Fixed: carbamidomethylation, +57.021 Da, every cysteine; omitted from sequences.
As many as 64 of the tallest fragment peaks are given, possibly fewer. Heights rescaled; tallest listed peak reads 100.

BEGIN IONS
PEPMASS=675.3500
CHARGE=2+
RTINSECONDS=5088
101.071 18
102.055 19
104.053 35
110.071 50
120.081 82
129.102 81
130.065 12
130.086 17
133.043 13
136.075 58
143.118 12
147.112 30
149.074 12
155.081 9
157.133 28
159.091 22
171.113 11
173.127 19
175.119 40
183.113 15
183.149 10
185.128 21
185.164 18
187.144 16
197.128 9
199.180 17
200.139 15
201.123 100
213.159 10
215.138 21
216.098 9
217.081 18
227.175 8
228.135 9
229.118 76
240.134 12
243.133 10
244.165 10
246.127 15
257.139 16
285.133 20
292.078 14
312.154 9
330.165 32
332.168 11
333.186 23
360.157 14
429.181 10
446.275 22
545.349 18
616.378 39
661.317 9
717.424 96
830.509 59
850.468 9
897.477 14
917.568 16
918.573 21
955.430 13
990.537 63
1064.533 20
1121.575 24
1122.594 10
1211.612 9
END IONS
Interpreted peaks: y1 +R = 175.119; y3 +SA = 333.186; y4 +L = 446.275; y6 +AV = 616.378; y7 +T = 717.424; y8 +L = 830.509; y9 +C = 990.537; y10 +M = 1121.575; b2 +DL = 229.118; b3 +M = 360.157; a2 = 201.123; a3 = 332.168; imm(M) = 104.053; imm(C(cam)) = 133.043
Top candidate: DLMCLTAVLSAR
Conf.: 0.99
Monoisotopic mass: 1348.6843 Da; Intensity explained: 39%; Cleavages seen: 8 of 11; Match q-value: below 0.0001; Taxon: Nasonia vitripennis

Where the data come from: The biological source of the sample is Nasonia vitripennis. The digestion used trypsin. Data were collected on Q Exactive HF.